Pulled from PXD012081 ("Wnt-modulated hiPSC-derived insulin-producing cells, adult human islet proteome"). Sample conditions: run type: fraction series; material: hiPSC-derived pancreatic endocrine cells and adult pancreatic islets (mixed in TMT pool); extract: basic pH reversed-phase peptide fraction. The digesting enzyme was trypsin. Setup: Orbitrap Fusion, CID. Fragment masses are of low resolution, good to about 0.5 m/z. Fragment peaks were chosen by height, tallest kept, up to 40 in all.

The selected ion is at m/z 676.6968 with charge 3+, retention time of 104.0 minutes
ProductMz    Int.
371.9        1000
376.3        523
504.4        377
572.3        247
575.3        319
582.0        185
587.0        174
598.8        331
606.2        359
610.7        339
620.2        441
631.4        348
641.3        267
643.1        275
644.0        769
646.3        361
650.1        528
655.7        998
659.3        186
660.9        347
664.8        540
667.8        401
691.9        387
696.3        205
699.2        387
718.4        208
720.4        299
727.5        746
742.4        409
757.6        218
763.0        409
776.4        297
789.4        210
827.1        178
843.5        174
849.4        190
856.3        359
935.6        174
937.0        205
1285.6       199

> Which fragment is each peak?
y1 376.3
y2 504.4
y3 575.3
y4 646.3
y8++ 587.0
b6 856.3
b9++ 610.7
b10++ 691.9
b11++ 727.5
b12++ 763.0
b13++ 827.1
b11-H2O++ 718.4

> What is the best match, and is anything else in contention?
- [+229.1629]-ADLDIVTM[+15.9949]DYAAQK[+229.1629] | 99%